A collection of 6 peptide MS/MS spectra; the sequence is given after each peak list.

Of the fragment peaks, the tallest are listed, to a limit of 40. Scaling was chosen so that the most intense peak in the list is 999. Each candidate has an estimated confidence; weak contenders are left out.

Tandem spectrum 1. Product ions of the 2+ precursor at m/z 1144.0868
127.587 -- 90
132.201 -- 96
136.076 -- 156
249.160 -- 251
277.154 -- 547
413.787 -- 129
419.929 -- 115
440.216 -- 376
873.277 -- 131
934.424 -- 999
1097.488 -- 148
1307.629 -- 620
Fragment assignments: {"y9": 934.424, "y10 +Y": 1097.488, "y12 +PL": 1307.629, "b2 +YL": 277.154, "b3 +Y": 440.216, "a2": 249.160, "imm(Y)": 136.076}
Top candidate: YLYLLEGKPLYPC(+57.02)LADSSGK
P(correct): 90%
Also possible: none in contention
Molecular formula: C106H163N23O31S | Error: -0.7 ppm | Organism: Trichoplusia ni | Observed mass: 2286.159 Da

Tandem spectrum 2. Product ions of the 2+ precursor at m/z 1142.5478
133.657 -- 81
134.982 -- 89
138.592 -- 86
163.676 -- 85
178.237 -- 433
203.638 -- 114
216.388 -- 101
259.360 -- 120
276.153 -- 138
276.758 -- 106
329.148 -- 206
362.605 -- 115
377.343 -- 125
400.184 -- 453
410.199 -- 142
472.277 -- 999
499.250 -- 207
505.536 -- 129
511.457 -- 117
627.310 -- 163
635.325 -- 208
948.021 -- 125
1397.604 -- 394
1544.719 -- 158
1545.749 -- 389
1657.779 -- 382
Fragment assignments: {"y2 +EK": 276.153, "y4 +PV": 472.277, "y14": 1544.719, "y15 +I": 1657.779, "b4": 329.148, "b5 +A": 400.184, "b6 +V": 499.250, "b7 +Q": 627.310}
Top candidate: AAADAVQIFGGNGFNTDYPVEK
P(correct): 90%
Also possible: none in contention
Molecular formula: C102H150N26O34 | Error: +0.1 ppm | Organism: Trichoplusia ni | Observed mass: 2283.081 Da

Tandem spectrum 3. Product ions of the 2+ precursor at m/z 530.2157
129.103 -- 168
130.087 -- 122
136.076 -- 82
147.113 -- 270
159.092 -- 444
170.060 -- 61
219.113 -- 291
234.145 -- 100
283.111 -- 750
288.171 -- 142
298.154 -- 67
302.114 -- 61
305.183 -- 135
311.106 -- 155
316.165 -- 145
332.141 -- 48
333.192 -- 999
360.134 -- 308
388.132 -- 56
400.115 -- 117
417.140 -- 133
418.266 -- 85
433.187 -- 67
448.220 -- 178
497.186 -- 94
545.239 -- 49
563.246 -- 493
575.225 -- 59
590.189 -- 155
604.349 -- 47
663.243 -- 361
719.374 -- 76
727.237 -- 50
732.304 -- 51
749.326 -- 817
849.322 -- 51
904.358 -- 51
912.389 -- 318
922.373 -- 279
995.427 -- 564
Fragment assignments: {"y1 +K": 147.113, "y2 +W": 333.192, "y3 +D": 448.220, "y4 +D": 563.246, "y5 +W": 749.326, "y6 +Y": 912.389, "b2 +M(+15.99)Y": 311.106, "b3 +W": 497.186, "b5 +DD": 727.237, "y1-H2O": 129.103, "y1-NH3": 130.087, "y2-NH3": 316.165, "y4-H2O": 545.239, "y5-NH3": 732.304, "b3-CH4SO": 433.187, "b5-CH4SO": 663.243, "b6-CH4SO": 849.322, "a2": 283.111, "internal WD": 302.114, "internal WDD": 417.140, "imm(Y)": 136.076, "imm(W)": 159.092}
Top candidate: M(+15.99)YWDDWK
P(correct): 99%
Also possible: none in contention
Molecular formula: C50H62N10O14S | Error: +0.1 ppm | Observed mass: 1058.417 Da

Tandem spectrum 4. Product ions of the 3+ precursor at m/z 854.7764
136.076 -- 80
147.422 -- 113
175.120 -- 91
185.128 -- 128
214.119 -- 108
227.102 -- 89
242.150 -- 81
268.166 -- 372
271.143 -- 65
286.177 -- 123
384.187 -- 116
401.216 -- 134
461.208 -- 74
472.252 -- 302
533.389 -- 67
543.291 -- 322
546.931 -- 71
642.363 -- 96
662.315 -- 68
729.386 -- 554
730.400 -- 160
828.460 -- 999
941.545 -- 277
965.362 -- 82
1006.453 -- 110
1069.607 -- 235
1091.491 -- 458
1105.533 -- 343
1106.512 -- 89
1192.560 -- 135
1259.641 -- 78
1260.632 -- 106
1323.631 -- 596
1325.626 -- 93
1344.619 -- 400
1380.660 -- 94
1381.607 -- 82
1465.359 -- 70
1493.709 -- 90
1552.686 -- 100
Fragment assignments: {"y1 +R": 175.120, "y3 +PE": 401.216, "y4 +A": 472.252, "y5 +A": 543.291, "y6 +V": 642.363, "y7 +S": 729.386, "y8 +V": 828.460, "y9 +I": 941.545, "y10 +Q": 1069.607, "b9": 1006.453, "b10 +V": 1105.533, "b11 +S": 1192.560, "b13 +ST": 1380.660, "b14 +L": 1493.709, "y3-NH3": 384.187, "internal PE": 227.102, "internal LQ": 242.150, "internal VSV-H2O": 268.166, "internal VSV": 286.177, "imm(Y)": 136.076}
Top candidate: AGNYLRDDTVSSTLQIVSVAAPER
P(correct): 99%
Also possible: none in contention
Molecular formula: C109H180N32O39 | Error: -0.5 ppm | Organism: Trichoplusia ni | Observed mass: 2561.307 Da

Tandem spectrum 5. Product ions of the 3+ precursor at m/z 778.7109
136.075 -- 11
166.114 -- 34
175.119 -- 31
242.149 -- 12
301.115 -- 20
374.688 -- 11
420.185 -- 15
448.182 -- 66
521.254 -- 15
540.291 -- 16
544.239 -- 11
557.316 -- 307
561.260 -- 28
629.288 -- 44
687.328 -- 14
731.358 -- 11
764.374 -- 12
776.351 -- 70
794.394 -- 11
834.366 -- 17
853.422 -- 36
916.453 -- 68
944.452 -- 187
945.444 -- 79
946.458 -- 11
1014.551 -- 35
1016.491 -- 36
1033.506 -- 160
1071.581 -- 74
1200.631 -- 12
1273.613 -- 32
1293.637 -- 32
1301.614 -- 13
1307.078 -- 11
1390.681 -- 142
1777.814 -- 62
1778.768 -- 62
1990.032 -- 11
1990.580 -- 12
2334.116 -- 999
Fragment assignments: {"y1 +R": 175.119, "y2^2 +R": 166.114, "y4 +PE": 557.316, "y8": 1033.506, "y10 +PY": 1293.637, "y11 +P": 1390.681, "y12^2 +A": 731.358, "y14^2 +FP": 853.422, "b5": 629.288, "b6 +F": 776.351, "b8 +PA": 944.452, "b9^2 +P": 521.254, "b11 +PY": 1301.614, "b15": 1777.814, "y4-NH3": 540.291, "y8-NH3": 1016.491, "y11-NH3^2": 687.328, "b10-NH3^2": 561.260, "a8": 916.453, "parent": 2334.116, "imm(Y)": 136.075}
Top candidate: IERDDFPAPPYPYTDPERR
P(correct): 99%
Also possible: none in contention
Molecular formula: C105H152N28O33 | Error: +1.4 ppm | Observed mass: 2333.111 Da

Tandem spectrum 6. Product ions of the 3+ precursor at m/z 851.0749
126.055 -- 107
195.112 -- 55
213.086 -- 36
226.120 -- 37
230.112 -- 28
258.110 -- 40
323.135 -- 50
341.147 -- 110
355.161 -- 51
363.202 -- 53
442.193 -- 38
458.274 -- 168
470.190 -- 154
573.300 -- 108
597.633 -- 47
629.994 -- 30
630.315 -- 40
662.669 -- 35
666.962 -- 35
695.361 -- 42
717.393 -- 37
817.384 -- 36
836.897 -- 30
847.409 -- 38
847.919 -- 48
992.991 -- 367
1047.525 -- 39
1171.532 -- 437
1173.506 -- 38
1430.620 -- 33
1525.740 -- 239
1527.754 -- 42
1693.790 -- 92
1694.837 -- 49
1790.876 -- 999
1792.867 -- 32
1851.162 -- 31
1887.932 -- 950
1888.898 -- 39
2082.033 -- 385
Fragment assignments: {"y4": 458.274, "y5 +D": 573.300, "y7 +ED": 817.384, "y10 +PWA": 1171.532, "y13 +PEK": 1525.740, "y15^2 +PA": 847.409, "y16 +P": 1790.876, "y17 +P": 1887.932, "y18^2 +P": 992.991, "y19 +P": 2082.033, "b2 +DP": 213.086, "b3 +Q": 341.147, "b4 +E": 470.190, "b3-H2O": 323.135, "a4": 442.193, "internal PP": 195.112, "internal PQ": 226.120, "internal QE-CO": 230.112, "internal QE": 258.110, "internal PQE": 355.161, "internal PPPA": 363.202}
Top candidate: DPQEPPPPPAPEKPWAEDDSPVR
P(correct): 99%
Also possible: none in contention
Molecular formula: C114H167N29O38 | Error: +0.1 ppm | Organism: Trichoplusia ni | Observed mass: 2550.203 Da

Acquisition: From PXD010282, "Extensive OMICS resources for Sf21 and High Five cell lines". The study covers Spodoptera frugiperda and Trichoplusia ni. Enzyme: trypsin. Fragments with a clear isotope pattern were recalculated as singly charged ions.